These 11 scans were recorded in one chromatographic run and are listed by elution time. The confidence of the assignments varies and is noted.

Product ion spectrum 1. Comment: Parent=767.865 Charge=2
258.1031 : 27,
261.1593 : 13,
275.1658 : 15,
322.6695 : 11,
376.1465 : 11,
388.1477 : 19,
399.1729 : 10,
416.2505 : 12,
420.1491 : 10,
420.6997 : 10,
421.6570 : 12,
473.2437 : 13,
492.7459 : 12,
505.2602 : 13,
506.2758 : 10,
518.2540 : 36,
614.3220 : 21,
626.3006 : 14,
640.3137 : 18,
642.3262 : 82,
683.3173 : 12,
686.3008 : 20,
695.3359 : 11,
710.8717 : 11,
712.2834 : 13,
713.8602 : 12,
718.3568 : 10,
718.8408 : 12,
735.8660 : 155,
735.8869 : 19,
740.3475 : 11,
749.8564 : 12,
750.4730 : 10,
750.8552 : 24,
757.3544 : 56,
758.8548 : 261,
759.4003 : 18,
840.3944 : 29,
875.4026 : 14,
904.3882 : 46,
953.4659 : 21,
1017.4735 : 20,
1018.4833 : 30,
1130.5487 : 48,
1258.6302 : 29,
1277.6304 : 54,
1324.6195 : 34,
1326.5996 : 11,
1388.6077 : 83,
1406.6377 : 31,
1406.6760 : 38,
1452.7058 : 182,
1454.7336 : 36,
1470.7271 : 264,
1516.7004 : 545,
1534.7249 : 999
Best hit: QEFLLM[Oxidation]DHSDRK (99%)
Molecular formula: C65H103N19O22S
Explained intensity: 58%
Assignments: y4 (505.2602), y5 +H (642.3262), y6 +D (757.3544), y7 +M[Oxidation] (904.3882), y8 +L (1017.4735), y9 +L (1130.5487), y10 +F (1277.6304), y11 +E (1406.6760), b2 +QE (258.1031), b4 +FL (518.2540), b11 (1388.6077), y7-CH4SO (840.3944), y11-NH3^2 (695.3359), b3-NH3 (388.1477), b5-NH3 (614.3220), b7-H2O (875.4026), b11-CH4SO (1324.6195), b11-NH3^2 (686.3008), precursor-CH4SO^2 (735.8660), precursor-H2O^2 (758.8548), precursor (1534.7249)

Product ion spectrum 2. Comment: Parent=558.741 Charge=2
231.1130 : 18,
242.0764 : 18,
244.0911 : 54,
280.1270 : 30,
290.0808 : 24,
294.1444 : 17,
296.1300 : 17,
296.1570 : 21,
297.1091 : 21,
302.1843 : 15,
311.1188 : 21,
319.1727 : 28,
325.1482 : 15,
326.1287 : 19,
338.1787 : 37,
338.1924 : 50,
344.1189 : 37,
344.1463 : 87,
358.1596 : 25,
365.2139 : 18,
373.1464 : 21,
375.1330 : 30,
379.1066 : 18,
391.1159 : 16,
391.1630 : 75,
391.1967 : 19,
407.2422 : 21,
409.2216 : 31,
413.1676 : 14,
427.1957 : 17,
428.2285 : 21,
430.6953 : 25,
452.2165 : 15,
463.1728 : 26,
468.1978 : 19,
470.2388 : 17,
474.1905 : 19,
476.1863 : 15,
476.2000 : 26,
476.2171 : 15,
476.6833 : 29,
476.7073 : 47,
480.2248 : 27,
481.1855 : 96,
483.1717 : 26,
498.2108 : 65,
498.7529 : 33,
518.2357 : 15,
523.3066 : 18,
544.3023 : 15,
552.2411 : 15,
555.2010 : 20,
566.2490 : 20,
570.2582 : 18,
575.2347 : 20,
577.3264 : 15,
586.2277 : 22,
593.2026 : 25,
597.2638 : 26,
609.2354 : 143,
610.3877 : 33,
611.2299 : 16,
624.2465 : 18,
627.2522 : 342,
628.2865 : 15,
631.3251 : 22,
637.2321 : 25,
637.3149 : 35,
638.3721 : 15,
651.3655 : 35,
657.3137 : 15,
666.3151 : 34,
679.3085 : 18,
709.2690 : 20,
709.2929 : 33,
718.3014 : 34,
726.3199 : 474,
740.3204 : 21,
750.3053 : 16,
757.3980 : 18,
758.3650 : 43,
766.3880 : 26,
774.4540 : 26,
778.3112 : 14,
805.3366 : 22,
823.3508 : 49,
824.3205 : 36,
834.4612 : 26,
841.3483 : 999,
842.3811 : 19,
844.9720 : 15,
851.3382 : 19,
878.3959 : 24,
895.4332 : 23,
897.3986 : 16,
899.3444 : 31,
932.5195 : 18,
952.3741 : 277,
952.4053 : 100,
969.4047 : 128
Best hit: FQDVEC[Carbamidomethyl]YR (99%)
Molecular formula: C48H69N13O16S
Explained intensity: 57%
Assignments: y2 +YR (338.1787), y3 +C[Carbamidomethyl] (498.2108), y4 +E (627.2522), y5 +V (726.3199), y6 +D (841.3483), y7 +Q (969.4047), b3 +FQD (391.1630), y3-NH3 (481.1855), y5-NH3 (709.2929), y6-NH3 (824.3205), y7-NH3 (952.3741), y7-H2O^2 (476.2000), b3-H2O (373.1464), QD internal (244.0911), EC[Carbamidomethyl] internal (290.0808), DVE internal (344.1463)

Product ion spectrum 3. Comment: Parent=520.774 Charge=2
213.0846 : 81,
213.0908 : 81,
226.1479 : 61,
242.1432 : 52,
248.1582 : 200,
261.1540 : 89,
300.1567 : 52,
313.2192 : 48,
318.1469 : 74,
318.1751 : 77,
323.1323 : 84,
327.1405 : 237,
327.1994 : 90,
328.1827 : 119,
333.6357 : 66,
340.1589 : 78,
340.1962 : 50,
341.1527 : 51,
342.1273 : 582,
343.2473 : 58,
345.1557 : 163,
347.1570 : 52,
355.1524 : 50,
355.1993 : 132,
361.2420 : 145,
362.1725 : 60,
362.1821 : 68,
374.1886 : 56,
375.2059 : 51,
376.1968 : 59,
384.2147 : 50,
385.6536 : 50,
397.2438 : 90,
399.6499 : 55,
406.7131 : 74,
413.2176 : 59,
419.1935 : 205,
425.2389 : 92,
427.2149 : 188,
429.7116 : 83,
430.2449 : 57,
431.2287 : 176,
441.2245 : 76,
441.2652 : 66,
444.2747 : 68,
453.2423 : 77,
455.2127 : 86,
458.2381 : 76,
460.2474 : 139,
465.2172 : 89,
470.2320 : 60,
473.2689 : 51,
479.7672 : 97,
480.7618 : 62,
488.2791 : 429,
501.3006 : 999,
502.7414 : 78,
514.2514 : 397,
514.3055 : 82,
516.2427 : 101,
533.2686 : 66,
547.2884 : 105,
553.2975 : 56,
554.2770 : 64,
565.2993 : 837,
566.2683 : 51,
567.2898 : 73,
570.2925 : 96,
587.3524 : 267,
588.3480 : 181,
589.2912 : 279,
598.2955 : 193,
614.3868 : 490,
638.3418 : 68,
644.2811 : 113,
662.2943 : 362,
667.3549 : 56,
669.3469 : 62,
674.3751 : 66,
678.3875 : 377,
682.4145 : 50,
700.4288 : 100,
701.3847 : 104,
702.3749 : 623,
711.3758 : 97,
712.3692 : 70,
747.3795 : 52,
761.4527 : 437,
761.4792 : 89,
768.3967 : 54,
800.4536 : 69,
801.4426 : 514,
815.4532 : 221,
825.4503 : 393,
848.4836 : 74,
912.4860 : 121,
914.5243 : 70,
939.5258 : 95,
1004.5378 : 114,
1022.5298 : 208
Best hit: QSFIGM[Oxidation]ITK (99%)
Molecular formula: C46H77N11O14S
Explained intensity: 38%
Assignments: y2 +TK (248.1582), y3 +I (361.2420), y5 +GM[Oxidation] (565.2993), y6 +I (678.3875), y7 +F (825.4503), y8 +S (912.4860), b5 (533.2686), y5-CH4SO (501.3006), y5-H2O (547.2884), y6-CH4SO (614.3868), y7-CH4SO (761.4527), y8-CH4SO (848.4836), b3-H2O (345.1557), b4-H2O (458.2381), b5-NH3 (516.2427), b6-H2O (662.2943), IGM[Oxidation] internal (318.1469), M[Oxidation]IT internal (362.1725), GM[Oxidation]IT internal (419.1935), IGM[Oxidation]I internal (431.2287), FIGM[Oxidation] internal (465.2172)

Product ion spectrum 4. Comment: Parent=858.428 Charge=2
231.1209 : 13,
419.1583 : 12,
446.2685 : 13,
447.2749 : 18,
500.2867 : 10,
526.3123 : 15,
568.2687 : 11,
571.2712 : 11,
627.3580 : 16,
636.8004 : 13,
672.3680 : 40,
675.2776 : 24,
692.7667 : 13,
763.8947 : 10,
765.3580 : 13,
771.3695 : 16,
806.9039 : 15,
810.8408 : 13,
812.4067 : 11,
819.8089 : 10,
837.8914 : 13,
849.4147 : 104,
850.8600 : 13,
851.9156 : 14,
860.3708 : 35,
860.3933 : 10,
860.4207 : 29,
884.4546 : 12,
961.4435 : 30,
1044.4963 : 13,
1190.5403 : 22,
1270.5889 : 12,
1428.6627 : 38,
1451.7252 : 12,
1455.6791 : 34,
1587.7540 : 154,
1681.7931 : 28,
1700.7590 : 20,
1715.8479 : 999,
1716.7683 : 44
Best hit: KHFLTQEC[Carbamidomethyl]PEWLK (99%)
Molecular formula: C79H118N20O21S
Explained intensity: 75%
Assignments: y3 +WLK (446.2685), y5 +PE (672.3680), y7 +EC[Carbamidomethyl] (961.4435), y9 +TQ (1190.5403), y12 +HFL (1587.7540), b4 (526.3123), b5 +T (627.3580), b7 +QE (884.4546), b8 +C[Carbamidomethyl] (1044.4963), b9^2 +P (571.2712), b10 +E (1270.5889), precursor-H2O^2 (849.4147), precursor (1715.8479)

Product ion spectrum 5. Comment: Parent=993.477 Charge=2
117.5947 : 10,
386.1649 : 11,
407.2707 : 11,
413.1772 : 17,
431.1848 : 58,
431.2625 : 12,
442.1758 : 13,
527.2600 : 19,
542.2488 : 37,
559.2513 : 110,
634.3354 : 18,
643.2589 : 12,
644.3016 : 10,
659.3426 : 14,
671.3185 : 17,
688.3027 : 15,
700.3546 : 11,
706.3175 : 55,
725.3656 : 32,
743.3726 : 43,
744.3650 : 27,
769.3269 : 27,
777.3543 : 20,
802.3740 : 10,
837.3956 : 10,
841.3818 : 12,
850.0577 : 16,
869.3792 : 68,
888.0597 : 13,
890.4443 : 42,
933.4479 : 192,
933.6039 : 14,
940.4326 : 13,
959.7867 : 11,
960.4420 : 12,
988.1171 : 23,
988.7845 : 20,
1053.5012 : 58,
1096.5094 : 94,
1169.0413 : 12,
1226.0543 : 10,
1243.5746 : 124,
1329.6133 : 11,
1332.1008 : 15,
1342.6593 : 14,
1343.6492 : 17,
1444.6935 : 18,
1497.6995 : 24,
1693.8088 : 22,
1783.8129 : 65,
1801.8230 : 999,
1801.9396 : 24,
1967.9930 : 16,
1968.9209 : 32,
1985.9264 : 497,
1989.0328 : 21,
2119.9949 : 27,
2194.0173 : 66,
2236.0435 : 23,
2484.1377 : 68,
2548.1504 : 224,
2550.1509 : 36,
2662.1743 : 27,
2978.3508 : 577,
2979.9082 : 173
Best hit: AIPTC[Carbamidomethyl]TVFYPSDAVSTEK (90%)
Molecular formula: C88H136N20O30S
Explained intensity: 43%
Assignments: y6 (634.3354), y9 +PSD (933.4479), y10 +Y (1096.5094), y11 +F (1243.5746), y12 +V (1342.6593), y14^2 +C[Carbamidomethyl]T (802.3740), y16 +PT (1801.8230), b6 (644.3016), b7 +V (743.3726), b8 +F (890.4443), b9 +Y (1053.5012), y16-H2O (1783.8129), b7-H2O (725.3656), PTC[Carbamidomethyl]TV internal (559.2513), PTC[Carbamidomethyl]TVF internal (706.3175)

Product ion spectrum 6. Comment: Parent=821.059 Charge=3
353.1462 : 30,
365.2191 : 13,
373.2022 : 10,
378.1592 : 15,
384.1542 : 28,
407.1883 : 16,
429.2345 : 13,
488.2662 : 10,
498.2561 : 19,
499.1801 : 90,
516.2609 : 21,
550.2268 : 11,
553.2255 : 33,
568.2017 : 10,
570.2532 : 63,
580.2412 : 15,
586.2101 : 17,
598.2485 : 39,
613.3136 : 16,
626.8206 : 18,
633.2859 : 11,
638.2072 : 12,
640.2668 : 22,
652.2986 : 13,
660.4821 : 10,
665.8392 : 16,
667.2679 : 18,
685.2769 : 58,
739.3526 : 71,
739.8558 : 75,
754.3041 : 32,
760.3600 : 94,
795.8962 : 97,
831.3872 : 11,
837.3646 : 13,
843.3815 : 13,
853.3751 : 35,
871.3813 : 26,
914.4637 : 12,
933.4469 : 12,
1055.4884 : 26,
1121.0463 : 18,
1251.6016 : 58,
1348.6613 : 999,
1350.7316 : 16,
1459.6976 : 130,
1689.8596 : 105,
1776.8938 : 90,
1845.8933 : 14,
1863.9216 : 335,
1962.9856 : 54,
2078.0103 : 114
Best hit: GYYDVSSVIEPPVASHPIC[Carbamidomethyl]NEK (99%)
Molecular formula: C109H165N27O36S
Explained intensity: 88%
Assignments: y4 (550.2268), y6 +PI (760.3600), y9 +ASH (1055.4884), y11 +PV (1251.6016), y12 +P (1348.6613), y13^2 +E (739.3526), y14^2 +I (795.8962), y15 +V (1689.8596), y16 +S (1776.8938), y17 +S (1863.9216), y18 +V (1962.9856), y19 +D (2078.0103), y20^2 +Y (1121.0463), b3 +GYY (384.1542), b4 +D (499.1801), b5 +V (598.2485), b6 +S (685.2769), b8 +SV (871.3813), y17-H2O (1845.8933), b5-H2O (580.2412), b6-H2O (667.2679), b7-H2O (754.3041), b8-H2O (853.3751), b14-H2O (1459.6976), a5 (570.2532), a8 (843.3815), PPVA internal (365.2191), SVIE internal (429.2345), y13^2 iso1 (739.8558)

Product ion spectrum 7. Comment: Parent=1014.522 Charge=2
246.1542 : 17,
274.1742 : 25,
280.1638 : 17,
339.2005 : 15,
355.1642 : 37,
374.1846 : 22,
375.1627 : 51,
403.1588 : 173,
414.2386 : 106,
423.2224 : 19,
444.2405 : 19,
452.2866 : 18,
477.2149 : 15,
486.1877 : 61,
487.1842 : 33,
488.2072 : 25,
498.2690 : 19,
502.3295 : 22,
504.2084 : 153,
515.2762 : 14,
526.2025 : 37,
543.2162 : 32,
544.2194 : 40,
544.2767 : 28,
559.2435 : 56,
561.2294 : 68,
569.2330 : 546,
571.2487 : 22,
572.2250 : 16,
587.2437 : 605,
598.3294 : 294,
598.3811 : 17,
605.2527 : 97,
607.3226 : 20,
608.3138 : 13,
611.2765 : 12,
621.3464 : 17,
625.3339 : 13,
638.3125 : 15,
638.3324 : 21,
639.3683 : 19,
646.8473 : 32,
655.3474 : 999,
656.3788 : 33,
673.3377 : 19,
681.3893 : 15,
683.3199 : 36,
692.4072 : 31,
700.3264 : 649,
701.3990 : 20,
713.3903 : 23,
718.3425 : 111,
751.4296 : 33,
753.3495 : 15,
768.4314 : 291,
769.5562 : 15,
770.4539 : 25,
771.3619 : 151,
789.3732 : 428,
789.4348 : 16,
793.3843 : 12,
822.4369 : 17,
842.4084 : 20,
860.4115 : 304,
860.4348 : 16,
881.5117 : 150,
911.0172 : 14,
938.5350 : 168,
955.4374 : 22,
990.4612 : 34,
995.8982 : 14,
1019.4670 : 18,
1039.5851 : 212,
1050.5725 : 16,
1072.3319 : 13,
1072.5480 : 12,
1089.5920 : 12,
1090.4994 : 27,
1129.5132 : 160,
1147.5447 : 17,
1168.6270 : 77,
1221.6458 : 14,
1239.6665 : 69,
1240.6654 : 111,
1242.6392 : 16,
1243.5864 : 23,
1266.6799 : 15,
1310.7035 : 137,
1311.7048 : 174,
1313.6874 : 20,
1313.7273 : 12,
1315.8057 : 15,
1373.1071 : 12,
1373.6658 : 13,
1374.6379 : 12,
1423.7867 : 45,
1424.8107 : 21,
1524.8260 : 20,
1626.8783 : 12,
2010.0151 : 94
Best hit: [Gln->pyro-Glu]-QYQTTIAAETGLLGPSPAAR (99%)
Molecular formula: C89H142N24O30
Explained intensity: 73%
Assignments: y2 +AR (246.1542), y4 +PA (414.2386), y6 +PS (598.3294), y7 +G (655.3474), y8 +L (768.4314), y9 +L (881.5117), y10 +G (938.5350), y11 +T (1039.5851), y12 +E (1168.6270), y13 +A (1239.6665), y14 +A (1310.7035), y15 +I (1423.7867), y16 +T (1524.8260), b3 +[Gln->pyro-Glu]-QYQ (403.1588), b4 +T (504.2084), b5 +T (605.2527), b6 +I (718.3425), b7 +A (789.3732), b8 +A (860.4115), b10 +ET (1090.4994), y7-NH3 (638.3125), y13-H2O (1221.6458), y14-H2O^2 (646.8473), b4-NH3 (487.1842), b5-H2O (587.2437), b6-H2O (700.3264), b7-H2O (771.3619), b8-H2O (842.4084), b11-H2O (1129.5132), b12-NH3 (1243.5864), a3 (375.1627), QTTI internal (444.2405), y14 iso1 (1311.7048)

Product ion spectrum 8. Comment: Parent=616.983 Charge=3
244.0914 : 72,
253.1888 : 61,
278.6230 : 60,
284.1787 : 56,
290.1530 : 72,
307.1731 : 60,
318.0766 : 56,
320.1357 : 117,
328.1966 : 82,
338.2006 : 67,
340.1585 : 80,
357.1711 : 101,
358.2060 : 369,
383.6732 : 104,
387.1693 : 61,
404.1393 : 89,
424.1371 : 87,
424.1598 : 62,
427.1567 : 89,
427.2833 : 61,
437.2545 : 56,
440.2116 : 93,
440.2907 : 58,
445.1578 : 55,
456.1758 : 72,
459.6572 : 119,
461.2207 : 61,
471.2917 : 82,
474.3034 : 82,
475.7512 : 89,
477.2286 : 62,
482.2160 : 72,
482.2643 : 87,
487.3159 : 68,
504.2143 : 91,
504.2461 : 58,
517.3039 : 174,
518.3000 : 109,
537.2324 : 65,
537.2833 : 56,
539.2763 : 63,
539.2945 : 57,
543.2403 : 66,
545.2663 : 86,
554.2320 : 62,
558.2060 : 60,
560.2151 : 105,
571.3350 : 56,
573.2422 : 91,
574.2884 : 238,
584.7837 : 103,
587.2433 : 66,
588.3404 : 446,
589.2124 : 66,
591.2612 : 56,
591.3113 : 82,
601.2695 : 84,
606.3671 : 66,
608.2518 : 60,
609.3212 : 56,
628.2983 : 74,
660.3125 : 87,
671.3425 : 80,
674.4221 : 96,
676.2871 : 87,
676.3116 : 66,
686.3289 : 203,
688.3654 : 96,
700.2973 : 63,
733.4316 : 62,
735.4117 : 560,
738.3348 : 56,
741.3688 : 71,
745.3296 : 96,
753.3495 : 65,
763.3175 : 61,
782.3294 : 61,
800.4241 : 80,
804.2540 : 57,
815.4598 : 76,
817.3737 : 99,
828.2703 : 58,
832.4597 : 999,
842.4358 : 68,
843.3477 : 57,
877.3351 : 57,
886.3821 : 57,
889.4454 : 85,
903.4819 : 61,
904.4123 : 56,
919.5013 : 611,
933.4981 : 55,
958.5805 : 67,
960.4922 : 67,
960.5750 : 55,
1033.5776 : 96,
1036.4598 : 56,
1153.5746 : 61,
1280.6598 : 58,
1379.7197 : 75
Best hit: IDQLTDMISPFATQIR (99%)
Molecular formula: C81H133N21O26S
Explained intensity: 33%
Assignments: y4 (517.3039), y5 +A (588.3404), y6 +F (735.4117), y7 +P (832.4597), y8 +S (919.5013), y12 (1379.7197), b3 +IDQ (357.1711), b6 +LTD (686.3289), b7 +M (817.3737), PFATQ internal (545.2663)

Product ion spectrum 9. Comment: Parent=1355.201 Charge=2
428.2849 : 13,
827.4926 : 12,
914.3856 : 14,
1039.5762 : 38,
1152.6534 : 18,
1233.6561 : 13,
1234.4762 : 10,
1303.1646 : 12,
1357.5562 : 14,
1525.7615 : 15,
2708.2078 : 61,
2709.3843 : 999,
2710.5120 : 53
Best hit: LMGGTVELVDVGEQELPDGQTLALPK (60%)
Assignments: y4 (428.2849), y8 (827.4926), y10 +PD (1039.5762), y11 +L (1152.6534), precursor (2709.3843)

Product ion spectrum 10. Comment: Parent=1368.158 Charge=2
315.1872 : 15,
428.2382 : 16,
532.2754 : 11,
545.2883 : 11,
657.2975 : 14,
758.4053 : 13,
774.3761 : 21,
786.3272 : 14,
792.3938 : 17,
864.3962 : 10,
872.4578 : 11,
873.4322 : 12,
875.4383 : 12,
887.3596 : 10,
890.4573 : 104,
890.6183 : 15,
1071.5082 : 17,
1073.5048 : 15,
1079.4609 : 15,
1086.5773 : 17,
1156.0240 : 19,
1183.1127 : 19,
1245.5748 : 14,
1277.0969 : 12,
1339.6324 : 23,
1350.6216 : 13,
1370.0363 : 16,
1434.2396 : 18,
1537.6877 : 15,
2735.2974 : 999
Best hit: LAELNSYVPVNAYTEALTEDYMTK (60%)
Assignments: y5 (657.2975), y6 +E (786.3272), y7 +T (887.3596), y9 +AL (1071.5082), b8 (890.4573), b10 +PV (1086.5773), b7-NH3 (774.3761), b8-H2O (872.4578), b8-NH3 (873.4322), precursor (2735.2974)

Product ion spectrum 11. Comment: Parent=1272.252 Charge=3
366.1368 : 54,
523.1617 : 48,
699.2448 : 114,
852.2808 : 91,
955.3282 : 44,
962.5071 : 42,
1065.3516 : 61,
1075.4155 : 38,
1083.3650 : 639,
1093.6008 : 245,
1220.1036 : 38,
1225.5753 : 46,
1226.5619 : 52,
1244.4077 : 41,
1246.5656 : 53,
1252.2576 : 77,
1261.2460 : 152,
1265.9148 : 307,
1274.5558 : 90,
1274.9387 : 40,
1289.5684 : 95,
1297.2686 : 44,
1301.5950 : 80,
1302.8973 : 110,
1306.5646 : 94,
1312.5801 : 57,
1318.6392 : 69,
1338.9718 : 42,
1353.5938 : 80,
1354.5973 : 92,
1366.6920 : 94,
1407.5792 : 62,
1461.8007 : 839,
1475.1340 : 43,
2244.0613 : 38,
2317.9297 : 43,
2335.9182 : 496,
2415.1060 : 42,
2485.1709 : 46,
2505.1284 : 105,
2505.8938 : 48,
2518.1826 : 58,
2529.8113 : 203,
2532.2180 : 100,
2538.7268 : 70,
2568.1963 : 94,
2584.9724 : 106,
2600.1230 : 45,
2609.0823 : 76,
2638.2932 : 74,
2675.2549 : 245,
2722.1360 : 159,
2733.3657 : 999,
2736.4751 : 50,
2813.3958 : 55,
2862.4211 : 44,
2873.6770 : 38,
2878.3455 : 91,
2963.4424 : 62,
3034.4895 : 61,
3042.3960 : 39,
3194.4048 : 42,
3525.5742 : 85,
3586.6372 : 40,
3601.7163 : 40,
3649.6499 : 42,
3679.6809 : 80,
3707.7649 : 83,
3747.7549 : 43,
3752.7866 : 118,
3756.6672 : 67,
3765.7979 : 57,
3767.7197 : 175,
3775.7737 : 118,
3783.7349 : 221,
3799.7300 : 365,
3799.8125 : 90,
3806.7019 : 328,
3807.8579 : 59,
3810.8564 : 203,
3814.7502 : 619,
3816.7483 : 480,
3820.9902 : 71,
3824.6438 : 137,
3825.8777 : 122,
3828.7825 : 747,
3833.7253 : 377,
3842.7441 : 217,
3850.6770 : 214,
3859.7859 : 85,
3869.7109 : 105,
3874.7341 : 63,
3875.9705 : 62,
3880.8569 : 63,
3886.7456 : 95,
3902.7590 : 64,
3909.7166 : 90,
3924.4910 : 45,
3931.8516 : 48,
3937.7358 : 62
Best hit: GSC[Carbamidomethyl]M[Oxidation]ADGSATEPPVC[Carbamidomethyl]QEVSC[Carbamidomethyl]TIPTGIPNGFITFAVK (60%)
Assignments: y10 (1093.6008), y14 (1461.8007), y22^2 (1220.1036), y25^2 +PPV (1366.6920), b5 (523.1617), b11 (1083.3650), b25 (2609.0823), b26 +I (2722.1360), b11-H2O (1065.3516), b22-H2O (2335.9182), precursor (3814.7502)

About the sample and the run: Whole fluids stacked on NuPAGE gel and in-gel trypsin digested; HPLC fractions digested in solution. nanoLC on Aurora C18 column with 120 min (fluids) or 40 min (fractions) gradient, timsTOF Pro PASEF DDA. The peptides result from digestion with trypsin. The peptides were measured on timsTOF Pro.